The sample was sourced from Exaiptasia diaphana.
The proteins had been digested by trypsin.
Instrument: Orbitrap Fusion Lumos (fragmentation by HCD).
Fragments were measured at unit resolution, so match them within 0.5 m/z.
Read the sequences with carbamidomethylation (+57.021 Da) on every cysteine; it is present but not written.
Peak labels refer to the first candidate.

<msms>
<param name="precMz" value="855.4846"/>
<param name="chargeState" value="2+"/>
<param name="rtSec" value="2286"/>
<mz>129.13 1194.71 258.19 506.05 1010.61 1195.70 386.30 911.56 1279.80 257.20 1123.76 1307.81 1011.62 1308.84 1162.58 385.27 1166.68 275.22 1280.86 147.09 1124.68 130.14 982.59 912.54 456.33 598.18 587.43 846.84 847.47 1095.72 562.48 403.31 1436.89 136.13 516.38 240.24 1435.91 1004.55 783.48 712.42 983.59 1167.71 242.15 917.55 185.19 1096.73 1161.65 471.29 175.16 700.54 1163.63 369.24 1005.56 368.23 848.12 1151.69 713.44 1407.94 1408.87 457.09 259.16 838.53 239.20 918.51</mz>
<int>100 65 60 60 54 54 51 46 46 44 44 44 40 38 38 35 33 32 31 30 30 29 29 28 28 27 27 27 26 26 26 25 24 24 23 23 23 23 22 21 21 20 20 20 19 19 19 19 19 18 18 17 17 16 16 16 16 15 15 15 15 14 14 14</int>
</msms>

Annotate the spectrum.
129.13 -> y1-H2O, 147.09 -> y1, 257.20 -> y2-H2O, 258.19 -> y2-NH3, 275.22 -> y2, 385.27 -> y3-H2O, 386.30 -> y3-NH3, 403.31 -> y3, 456.33 -> b8++, 471.29 -> b4, 506.05 -> b9++, 516.38 -> y4, 562.48 -> b10++, 587.43 -> y5, 700.54 -> y6, 712.42 -> b6, 783.48 -> b7, 846.84 -> p-H2O++, 911.56 -> b8, 912.54 -> b8 isotope, 982.59 -> a9, 1010.61 -> b9, 1011.62 -> b9 isotope, 1095.72 -> a10, 1123.76 -> b10, 1124.68 -> b10 isotope, 1194.71 -> b11, 1195.70 -> b11 isotope, 1307.81 -> b12, 1308.84 -> b12 isotope, 1435.91 -> b13, 1436.89 -> b13 isotope

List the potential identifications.
ARNELQAQVLALQQK 99%

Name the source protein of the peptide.
Uncharacterized protein (A0A913XCH2), residues 670 to 684 (not unique: other genes encoding it, 1).

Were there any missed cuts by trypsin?
The chain stayed uncut after R2, which makes 1.